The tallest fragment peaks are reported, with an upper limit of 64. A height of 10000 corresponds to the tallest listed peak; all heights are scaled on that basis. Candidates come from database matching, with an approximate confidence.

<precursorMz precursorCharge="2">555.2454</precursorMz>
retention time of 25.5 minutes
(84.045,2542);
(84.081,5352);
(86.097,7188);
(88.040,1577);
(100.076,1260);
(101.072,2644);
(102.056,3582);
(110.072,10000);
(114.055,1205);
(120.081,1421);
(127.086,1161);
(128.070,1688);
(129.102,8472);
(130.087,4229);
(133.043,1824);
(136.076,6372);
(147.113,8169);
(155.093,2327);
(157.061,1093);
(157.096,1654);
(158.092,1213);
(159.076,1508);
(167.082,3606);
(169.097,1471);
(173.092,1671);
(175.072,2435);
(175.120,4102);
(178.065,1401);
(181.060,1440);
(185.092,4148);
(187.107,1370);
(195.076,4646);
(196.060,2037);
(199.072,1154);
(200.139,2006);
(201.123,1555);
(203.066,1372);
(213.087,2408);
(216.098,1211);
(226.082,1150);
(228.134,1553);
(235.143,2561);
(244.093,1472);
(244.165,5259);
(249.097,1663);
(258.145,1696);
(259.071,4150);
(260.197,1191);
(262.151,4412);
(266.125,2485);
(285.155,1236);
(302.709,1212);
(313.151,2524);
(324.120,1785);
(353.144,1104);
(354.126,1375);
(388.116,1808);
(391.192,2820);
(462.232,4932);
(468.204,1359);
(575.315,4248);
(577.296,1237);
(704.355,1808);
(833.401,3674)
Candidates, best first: {"EM[+15.9949]EELAESR": "almost certain"}
Modifications: oxidation on M2 | Calculated mass: 1108.4707 Da | Precursor mass error: +5.0 ppm | Backbone bonds with an ion: 7 of 8 | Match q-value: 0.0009 | Source protein: Mitochondrial import receptor subunit tomm-70 (tomm-70, Q02335) | Protein positions: 421-429 | Taxon: Caenorhabditis elegans
Fragment matches: 84.045 [imm(E-H2O)] | 86.097 [imm(L/I)] | 102.056 [a1] | 158.092 [y1-NH3] | 175.120 [y1] | 213.087 [b2-CH4SO] | 262.151 [y2] | 388.116 [b3-H2O] | 391.192 [y3] | 462.232 [y4] | 575.315 [y5] | 704.355 [y6] | 833.401 [y7]

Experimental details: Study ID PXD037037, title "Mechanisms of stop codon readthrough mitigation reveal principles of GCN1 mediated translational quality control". The study's record names Caenorhabditis elegans and Homo sapiens. Digestion protease: trypsin. The peptide ions were fragmented by HCD; the mass spectrometer was Q Exactive HF.